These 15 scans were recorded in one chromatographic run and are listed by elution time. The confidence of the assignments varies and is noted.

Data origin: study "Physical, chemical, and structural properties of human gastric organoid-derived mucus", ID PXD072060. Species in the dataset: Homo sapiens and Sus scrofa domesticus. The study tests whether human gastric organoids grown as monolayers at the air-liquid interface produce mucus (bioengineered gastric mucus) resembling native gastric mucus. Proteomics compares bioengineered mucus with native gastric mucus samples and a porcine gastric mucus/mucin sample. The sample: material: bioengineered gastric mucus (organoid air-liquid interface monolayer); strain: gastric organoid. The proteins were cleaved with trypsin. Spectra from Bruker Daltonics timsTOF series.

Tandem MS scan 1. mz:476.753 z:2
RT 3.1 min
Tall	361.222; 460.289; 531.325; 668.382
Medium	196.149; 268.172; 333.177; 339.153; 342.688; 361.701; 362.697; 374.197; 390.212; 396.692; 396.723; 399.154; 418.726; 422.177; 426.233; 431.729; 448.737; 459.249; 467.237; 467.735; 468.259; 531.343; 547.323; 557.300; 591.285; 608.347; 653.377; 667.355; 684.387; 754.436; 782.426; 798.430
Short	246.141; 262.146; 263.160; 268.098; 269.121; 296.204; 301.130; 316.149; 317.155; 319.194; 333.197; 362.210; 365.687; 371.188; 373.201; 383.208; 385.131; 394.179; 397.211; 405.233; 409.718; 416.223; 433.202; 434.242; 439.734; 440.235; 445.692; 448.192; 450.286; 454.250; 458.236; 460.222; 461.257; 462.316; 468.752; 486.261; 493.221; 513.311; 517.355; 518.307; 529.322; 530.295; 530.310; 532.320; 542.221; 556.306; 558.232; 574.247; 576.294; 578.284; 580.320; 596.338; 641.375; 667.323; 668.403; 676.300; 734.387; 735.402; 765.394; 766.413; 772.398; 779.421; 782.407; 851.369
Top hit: GP(+15.99)NHAVVSR
Confidence: possible, 55%
Neutral mass: 951.491 Da
Ion assignments:
y(2)	262.146
y(3)	361.222
y(7)-NH3²⁺	383.208
b(4)	422.177
y(8)-NH3²⁺	439.734
y(8)-NH3²⁺ 13C	440.235
y(4)	460.289
b(5)	493.221
y(5)-H2O	513.311
y(5)	531.325
y(6)	668.382
y(7)-NH3	765.394
y(7)	782.426

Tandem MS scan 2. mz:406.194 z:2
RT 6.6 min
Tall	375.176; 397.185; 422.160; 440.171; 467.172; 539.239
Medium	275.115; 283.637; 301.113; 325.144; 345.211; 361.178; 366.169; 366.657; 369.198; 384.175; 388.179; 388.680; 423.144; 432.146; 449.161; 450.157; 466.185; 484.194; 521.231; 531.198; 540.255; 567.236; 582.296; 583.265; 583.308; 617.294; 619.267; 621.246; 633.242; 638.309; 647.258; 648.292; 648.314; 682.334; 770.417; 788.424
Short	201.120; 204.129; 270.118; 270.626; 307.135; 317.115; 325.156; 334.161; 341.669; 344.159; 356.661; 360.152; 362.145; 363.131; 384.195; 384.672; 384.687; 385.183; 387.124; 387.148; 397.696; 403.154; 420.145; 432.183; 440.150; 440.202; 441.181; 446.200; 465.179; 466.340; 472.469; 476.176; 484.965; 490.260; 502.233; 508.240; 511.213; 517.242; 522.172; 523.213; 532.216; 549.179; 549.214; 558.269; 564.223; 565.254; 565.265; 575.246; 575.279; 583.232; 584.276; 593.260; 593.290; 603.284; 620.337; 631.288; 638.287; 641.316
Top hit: EVVDPTK + an aluminium ion in place of three protons (+23.958 Da) (site open)
Confidence: probable, 90%
Neutral mass: 810.373 Da
Ion assignments:
a(2)	201.120
y(6)²⁺	341.669
y(3)	345.211
parent-H2O²⁺	397.185
b(4)-H2O	449.161
y(4)-H2O	466.185
b(4)	467.172
y(4)	484.194
b(5)	564.223
y(5)-H2O	565.254
y(5)	583.265
b(6)-H2O	647.258
y(6)	682.334

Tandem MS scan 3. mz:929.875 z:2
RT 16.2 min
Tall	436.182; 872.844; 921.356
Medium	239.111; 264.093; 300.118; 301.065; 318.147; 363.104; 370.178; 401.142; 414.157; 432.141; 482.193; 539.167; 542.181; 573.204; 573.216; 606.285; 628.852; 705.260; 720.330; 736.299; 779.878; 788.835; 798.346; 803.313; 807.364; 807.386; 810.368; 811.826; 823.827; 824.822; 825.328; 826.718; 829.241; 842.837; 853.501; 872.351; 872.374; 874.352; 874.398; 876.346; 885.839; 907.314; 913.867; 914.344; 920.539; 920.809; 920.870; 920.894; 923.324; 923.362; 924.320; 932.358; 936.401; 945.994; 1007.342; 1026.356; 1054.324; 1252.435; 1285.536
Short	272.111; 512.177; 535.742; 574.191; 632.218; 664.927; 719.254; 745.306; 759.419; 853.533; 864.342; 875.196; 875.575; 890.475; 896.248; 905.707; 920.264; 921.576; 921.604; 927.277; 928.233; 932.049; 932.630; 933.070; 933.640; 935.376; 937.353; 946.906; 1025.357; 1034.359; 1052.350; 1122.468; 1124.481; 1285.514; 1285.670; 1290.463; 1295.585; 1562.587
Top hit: N(+0.98)PSNC(+57.02)YGEESNAVC(+57.02)EK
Confidence: probable, 95%
PTMs: deamidation on N1, carbamidomethylation on C5 and carbamidomethylation on C14
Neutral mass: 1857.735 Da
Ion assignments:
b(3)	300.118
b(4)	414.157
y(3)	436.182
b(5)	574.191
y(5)	606.285
b(6)-H2O	719.254
y(6)	720.330
y(7)	807.364
y(14)²⁺	823.827
y(15)²⁺	872.351
parent-H2O²⁺	920.870
parent-NH3²⁺	921.356
b(8)	923.324
b(8) 13C	924.320
y(8)	936.401
b(9)-H2O	1034.359
b(9)	1052.350
y(10)	1122.468
y(11)	1285.536

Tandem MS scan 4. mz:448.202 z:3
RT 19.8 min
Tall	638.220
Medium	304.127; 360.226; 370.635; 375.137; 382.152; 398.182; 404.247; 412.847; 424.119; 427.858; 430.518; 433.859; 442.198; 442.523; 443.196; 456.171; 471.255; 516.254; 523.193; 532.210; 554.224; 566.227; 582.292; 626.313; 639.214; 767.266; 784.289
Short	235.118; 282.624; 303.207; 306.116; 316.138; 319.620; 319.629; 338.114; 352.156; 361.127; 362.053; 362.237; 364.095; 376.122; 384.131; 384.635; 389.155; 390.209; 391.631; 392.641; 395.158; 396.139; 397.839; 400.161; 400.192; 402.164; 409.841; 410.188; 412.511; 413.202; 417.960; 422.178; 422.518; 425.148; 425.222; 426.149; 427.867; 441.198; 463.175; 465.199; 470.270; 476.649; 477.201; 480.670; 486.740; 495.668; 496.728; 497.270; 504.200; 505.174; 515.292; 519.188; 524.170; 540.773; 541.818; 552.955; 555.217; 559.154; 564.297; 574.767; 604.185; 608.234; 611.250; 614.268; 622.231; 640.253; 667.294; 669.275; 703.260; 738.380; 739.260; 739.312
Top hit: no confident match
Neutral mass: 1341.584 Da

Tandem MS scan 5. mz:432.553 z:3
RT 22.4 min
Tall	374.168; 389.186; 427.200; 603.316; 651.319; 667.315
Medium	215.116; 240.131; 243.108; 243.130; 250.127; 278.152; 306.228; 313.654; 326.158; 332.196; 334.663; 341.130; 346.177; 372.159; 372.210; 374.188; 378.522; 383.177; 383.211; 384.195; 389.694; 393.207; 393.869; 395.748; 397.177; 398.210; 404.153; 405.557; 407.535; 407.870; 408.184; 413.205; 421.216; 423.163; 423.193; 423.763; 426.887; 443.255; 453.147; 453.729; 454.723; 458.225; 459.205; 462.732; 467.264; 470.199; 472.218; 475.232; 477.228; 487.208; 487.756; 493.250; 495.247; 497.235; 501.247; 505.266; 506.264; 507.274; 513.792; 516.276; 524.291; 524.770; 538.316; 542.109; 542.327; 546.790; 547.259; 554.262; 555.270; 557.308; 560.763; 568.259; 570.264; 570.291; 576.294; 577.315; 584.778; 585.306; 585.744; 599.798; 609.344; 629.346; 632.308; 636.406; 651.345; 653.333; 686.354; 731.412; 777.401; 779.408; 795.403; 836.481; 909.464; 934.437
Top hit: GKWEKPFEM(+15.99)K
Confidence: unlikely, 25%
Alternatives: GKWEKP(+15.99)FEMK - unlikely, 5%
Positional isomers that this scan does not fully resolve.
Neutral mass: 1294.637 Da
Ion assignments under the best match:
b(3)	372.210
y(6)-NH3²⁺	389.694
y(6)²⁺	398.210
y(3)	423.193
parent-NH3³⁺	426.887
y(7)-H2O²⁺	453.729
y(7)²⁺	462.732
b(8)-NH3²⁺	493.250
b(4)	501.247
y(4)-CH4SO	506.264
y(8)-NH3²⁺	547.259
y(4)	570.264
y(5)-CH4SO	603.316
b(5)	629.346
y(5)	667.315
y(6)-CH4SO	731.412
y(6)-H2O	777.401
y(6)	795.403

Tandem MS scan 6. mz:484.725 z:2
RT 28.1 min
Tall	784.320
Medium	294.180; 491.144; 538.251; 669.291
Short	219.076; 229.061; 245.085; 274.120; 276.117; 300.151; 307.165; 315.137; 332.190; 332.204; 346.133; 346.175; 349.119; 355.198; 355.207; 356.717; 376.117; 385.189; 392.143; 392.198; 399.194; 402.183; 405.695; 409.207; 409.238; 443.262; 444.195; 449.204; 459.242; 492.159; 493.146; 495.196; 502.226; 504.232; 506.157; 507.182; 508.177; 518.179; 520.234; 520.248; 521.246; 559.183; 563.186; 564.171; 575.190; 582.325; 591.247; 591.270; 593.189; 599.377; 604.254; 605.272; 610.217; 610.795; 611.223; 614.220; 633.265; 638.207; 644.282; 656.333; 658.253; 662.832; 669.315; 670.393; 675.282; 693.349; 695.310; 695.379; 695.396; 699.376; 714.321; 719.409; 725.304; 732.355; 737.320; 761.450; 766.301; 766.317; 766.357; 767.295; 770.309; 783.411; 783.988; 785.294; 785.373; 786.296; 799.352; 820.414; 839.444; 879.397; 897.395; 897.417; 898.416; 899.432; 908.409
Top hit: ALDMEN(+0.98)FK
Confidence: confident, 99%
PTMs: deamidation on N6
Neutral mass: 967.435 Da
Ion assignments:
y(2)	294.180
b(3)	300.151
internal DME	376.117
internal EN(+0.98)F	392.143
y(3)	409.207
y(7)²⁺	449.204
internal DMEN(+0.98)	491.144
y(4)-H2O	520.234
y(4)	538.251
y(5)	669.291
y(6)-H2O	766.301
y(6)-NH3	767.295
y(6)	784.320
y(7)-H2O	879.397
y(7)	897.395

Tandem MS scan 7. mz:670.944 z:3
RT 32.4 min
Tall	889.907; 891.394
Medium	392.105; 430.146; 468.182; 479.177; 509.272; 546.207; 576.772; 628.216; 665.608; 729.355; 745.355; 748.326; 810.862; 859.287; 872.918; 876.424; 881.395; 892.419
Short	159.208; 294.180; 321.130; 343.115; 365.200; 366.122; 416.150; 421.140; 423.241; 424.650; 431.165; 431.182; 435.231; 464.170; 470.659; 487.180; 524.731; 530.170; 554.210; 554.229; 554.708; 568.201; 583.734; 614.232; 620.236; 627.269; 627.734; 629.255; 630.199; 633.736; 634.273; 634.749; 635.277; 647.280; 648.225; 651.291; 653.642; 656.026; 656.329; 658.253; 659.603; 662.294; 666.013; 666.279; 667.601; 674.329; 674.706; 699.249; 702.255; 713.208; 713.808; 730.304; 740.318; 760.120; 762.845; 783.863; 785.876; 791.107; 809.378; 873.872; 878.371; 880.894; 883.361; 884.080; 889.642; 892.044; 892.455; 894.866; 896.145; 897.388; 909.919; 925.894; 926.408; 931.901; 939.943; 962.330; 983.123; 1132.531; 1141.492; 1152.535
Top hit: C(+57.02)AC(+57.02)SNHEP(+15.99)YFGYSGAFK
Confidence: unlikely, 35%
Neutral mass: 2009.810 Da
Ion assignments:
y(2)	294.180
b(3)	392.105
b(7)-H2O²⁺	421.140
b(7)²⁺	430.146
internal SNHE	468.182
y(5)	509.272
b(9)²⁺	568.201
y(10)²⁺	576.772
b(6)-NH3	713.208
y(7)	729.355
b(7)	859.287
y(8)	876.424
y(16)²⁺	925.894
y(10)	1152.535

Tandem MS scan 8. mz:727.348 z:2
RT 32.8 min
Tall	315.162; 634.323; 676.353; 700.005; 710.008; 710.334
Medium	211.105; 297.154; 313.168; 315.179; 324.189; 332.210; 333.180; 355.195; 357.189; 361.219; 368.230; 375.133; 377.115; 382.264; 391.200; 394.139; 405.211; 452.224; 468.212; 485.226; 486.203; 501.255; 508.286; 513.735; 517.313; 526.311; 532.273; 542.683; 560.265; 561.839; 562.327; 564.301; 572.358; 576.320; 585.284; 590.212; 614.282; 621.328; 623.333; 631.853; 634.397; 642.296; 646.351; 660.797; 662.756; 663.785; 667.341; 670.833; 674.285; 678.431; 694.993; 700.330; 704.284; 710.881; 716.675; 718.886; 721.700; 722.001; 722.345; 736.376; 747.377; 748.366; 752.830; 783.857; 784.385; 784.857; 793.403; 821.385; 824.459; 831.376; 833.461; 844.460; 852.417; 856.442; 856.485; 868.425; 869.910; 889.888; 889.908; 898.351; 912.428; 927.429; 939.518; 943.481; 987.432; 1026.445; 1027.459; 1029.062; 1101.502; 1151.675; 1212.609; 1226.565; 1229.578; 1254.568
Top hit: none found
Neutral mass: 1452.681 Da

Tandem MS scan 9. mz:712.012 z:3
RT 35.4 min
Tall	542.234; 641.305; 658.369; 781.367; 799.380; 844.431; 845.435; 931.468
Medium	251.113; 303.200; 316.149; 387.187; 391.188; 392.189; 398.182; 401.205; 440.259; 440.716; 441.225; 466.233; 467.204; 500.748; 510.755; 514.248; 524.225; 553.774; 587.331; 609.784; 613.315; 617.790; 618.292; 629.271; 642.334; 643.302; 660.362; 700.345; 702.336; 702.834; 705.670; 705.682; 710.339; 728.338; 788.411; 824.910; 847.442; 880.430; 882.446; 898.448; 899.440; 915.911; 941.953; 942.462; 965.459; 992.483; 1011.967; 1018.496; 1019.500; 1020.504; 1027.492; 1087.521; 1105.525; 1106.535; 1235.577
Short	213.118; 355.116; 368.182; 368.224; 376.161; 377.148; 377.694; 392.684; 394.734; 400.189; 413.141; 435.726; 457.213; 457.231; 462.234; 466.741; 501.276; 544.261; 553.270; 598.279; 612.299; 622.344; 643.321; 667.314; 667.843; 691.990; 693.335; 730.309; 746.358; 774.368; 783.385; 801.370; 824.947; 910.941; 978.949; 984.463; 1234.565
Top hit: no peptide assigned
Neutral mass: 2133.014 Da

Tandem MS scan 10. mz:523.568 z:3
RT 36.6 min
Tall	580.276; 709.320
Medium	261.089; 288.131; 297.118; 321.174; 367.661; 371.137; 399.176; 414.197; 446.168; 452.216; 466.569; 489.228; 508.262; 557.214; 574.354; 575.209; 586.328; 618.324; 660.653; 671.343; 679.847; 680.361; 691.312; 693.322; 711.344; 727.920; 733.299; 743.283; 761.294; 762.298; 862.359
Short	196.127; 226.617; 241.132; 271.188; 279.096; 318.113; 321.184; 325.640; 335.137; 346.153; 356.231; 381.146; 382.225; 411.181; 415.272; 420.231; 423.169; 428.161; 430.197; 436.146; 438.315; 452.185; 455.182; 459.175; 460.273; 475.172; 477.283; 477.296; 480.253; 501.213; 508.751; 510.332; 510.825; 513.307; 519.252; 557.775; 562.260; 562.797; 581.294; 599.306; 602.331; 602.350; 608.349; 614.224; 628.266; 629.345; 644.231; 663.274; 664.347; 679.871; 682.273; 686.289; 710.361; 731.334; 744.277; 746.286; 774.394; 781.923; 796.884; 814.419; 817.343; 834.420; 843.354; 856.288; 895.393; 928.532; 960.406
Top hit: EGQMEWVEGAMSSK
Confidence: confident, 99%
PTMs: none
Neutral mass: 1567.682 Da
Ion assignments:
b(3)-H2O	297.118
y(3)	321.174
y(7)-H2O²⁺	346.153
b(4)-H2O	428.161
b(4)	446.168
y(4)	452.216
y(9)-NH3²⁺	489.228
y(10)²⁺	562.260
b(5)	575.209
y(6)	580.276
y(7)-H2O	691.312
y(7)	709.320
a(6)	733.299
b(6)-H2O	743.283
b(6)-NH3	744.277
b(6)	761.294

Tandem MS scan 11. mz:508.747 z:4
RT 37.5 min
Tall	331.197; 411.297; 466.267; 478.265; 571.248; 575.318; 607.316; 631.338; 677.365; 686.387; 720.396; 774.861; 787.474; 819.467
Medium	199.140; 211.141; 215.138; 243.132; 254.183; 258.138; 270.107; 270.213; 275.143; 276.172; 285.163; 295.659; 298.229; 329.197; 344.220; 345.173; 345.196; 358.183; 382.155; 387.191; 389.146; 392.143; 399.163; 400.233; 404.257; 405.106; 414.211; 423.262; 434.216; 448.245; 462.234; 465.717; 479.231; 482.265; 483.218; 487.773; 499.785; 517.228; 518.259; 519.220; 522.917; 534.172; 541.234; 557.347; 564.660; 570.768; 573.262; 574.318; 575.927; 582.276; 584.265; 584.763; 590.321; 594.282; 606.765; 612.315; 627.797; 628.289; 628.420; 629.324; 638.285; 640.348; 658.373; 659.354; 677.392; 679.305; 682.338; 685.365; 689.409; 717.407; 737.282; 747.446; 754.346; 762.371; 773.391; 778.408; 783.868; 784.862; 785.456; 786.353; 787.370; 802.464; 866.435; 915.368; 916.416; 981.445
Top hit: GDVFTLDTAENLC(+57.02)HYFK with an M+2 precursor
Confidence: unlikely, 30%
Neutral mass: 2030.959 Da (M+2 peak)
Ion assignments:
y(2)-H2O	276.172
y(6)²⁺	434.216
y(9)-H2O²⁺	582.276
y(5)	754.346
y(7)	981.445

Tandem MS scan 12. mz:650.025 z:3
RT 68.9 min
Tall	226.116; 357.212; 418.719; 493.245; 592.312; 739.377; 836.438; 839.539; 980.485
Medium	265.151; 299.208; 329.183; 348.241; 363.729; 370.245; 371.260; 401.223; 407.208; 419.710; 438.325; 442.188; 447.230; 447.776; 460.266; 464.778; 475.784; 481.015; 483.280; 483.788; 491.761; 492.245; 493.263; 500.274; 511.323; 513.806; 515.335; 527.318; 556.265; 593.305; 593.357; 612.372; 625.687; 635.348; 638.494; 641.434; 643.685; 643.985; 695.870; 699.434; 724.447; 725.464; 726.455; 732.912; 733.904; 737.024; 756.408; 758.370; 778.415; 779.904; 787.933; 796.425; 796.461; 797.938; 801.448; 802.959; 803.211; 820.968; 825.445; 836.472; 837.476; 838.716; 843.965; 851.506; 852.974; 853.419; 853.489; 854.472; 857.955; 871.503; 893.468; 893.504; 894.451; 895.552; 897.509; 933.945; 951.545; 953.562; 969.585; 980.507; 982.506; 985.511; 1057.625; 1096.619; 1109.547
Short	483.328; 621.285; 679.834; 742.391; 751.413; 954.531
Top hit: ENVLRILESGPFVSC(+57.02)VK with an M+1 precursor
Confidence: probable, 95%
Alternatives: EN(+0.98)VLRILESGPFVSC(+57.02)VK - unlikely, 5%
The 1 Da shift has two readings: isotope or deamidation.
PTMs: carbamidomethylation on C15
Neutral mass: 1947.053 Da (M+1 peak)
Ion assignments under the best match:
y(7)²⁺	418.719
y(8)²⁺	447.230
y(4)	493.245
y(5)	592.312
parent-H2O³⁺	643.685
y(6)	739.377
y(14)²⁺	802.959
y(7)	836.438
y(15)-NH3²⁺	843.965
y(8)	893.468
y(9)	980.485
y(10)	1109.547

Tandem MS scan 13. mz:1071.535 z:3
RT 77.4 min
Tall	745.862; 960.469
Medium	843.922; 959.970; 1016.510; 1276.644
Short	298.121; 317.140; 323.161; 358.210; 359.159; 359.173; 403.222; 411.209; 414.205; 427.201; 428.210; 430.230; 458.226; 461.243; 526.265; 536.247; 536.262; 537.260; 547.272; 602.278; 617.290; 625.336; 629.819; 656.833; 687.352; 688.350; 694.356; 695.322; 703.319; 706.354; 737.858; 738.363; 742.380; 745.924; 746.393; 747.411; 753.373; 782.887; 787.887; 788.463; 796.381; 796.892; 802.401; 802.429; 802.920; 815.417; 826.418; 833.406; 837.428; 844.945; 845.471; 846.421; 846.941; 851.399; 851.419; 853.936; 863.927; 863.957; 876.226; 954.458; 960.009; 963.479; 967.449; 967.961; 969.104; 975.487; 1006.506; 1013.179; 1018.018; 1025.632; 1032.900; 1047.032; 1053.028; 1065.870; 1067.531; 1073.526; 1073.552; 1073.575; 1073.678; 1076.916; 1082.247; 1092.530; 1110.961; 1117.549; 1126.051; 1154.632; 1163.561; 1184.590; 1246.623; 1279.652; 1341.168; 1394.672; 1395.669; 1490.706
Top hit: LLIEMEDWEGGKVKAIYEGFTVQNEANK with an M+1 precursor
Confidence: unlikely, 35%
Alternatives: GDRSFPSSGRSAFISTSLFSGPHLGTVQC(+57.02)R with an M+1 precursor - unlikely, 20%; LLIEMEDWEGGKVKAIYEGFTVQN(+0.98)EANK - unlikely, 5%
Neutral mass: 3211.583 Da (M+1 peak)
Ion assignments under the best match:
y(4)	461.243
y(7)	802.401
b(7)-H2O	826.418
y(19)-H2O²⁺	1018.018
b(18)²⁺	1053.028
y(21)²⁺	1184.590
b(22)-NH3²⁺	1246.623

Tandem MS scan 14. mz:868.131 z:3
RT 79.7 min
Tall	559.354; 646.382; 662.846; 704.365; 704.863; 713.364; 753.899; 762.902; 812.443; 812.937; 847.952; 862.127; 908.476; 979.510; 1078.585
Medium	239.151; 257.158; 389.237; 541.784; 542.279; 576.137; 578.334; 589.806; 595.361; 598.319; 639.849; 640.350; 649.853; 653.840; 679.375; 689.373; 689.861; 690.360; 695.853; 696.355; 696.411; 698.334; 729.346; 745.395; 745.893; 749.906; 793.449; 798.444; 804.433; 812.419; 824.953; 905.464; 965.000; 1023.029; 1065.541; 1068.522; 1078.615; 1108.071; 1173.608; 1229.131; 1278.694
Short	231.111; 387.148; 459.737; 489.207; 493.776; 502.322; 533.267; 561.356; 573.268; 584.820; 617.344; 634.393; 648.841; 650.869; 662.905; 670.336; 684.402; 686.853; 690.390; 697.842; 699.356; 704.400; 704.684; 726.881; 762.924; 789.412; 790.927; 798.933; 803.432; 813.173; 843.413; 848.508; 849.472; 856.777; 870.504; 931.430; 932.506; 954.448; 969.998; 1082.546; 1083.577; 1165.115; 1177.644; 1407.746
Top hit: unknown
Neutral mass: 2601.371 Da

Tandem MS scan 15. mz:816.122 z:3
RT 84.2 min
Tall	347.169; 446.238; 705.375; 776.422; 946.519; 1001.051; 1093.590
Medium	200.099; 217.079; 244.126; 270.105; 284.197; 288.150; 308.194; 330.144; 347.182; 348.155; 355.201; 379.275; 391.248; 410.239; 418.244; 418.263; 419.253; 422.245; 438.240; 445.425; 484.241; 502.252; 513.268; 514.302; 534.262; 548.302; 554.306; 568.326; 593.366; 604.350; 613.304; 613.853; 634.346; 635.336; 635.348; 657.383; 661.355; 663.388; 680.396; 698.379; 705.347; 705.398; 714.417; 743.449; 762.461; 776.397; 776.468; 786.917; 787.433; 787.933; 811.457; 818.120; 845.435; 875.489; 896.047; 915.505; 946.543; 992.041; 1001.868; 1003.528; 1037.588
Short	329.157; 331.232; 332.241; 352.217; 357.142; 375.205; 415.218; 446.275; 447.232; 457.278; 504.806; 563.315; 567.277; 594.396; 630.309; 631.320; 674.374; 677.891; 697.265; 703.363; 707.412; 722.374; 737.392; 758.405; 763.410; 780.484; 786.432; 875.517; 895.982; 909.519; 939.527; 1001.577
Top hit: VKVHWQPVLEPLFSELLQNAV
Confidence: possible, 40%
Neutral mass: 2445.344 Da
Ion assignments:
b(7)²⁺	438.240
b(4)-H2O	446.275
y(6)	657.383
b(12)-NH3²⁺	705.398
y(7)	786.432
b(13)²⁺	787.433
b(13)²⁺ 13C	787.933
b(7)	875.489